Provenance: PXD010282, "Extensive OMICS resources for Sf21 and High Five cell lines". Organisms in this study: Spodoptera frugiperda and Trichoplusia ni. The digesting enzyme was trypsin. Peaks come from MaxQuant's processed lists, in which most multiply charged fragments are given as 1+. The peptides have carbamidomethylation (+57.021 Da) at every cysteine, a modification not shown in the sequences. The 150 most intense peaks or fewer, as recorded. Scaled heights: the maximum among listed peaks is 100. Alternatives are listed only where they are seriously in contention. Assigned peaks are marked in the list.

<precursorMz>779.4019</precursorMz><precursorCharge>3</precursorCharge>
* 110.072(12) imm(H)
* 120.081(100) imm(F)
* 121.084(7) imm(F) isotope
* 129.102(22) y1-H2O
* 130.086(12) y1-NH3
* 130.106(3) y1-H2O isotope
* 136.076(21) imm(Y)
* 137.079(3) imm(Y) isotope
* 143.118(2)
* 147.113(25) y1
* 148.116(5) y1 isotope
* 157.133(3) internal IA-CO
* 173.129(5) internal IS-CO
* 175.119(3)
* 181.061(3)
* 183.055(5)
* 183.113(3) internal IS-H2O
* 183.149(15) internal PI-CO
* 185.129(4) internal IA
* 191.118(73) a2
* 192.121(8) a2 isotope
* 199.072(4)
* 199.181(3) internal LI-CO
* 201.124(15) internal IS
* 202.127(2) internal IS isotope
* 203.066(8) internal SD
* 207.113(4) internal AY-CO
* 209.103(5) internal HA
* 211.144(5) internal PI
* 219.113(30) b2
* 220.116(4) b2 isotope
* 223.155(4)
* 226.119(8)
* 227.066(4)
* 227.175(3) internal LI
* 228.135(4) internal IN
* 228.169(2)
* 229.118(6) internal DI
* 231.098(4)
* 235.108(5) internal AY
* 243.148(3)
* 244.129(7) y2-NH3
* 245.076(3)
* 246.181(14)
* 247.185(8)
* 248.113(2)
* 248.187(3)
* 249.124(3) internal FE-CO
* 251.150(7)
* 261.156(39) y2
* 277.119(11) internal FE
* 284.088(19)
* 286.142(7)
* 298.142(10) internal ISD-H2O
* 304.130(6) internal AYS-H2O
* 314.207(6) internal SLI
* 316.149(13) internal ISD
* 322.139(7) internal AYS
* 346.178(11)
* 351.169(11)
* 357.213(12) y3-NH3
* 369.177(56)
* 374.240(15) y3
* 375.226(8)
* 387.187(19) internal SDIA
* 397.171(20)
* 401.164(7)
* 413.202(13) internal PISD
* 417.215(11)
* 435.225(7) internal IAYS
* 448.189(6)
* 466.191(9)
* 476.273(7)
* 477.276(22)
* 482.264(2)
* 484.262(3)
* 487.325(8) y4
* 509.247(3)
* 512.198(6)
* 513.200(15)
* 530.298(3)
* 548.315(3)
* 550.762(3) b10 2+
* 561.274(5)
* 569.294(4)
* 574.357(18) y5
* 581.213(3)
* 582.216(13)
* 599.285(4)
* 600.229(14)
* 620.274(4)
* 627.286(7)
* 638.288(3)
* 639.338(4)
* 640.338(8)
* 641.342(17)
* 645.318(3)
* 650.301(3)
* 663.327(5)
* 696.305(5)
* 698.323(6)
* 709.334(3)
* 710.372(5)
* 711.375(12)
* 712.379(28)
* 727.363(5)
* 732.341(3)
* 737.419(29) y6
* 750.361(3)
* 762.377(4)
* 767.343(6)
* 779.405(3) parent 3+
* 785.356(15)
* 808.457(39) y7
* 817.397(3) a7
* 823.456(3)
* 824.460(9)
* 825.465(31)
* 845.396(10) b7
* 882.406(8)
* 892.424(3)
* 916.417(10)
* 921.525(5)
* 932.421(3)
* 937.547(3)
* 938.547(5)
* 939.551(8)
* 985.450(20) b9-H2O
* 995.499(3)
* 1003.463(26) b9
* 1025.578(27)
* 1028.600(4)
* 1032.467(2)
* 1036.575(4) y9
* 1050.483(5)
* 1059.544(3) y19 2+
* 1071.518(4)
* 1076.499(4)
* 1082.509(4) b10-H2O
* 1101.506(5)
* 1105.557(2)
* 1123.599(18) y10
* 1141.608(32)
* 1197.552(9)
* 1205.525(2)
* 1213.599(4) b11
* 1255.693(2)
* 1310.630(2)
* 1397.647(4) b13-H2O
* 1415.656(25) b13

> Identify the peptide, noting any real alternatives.
AFFENVHASPISDIAYSLINK (confident, 99%)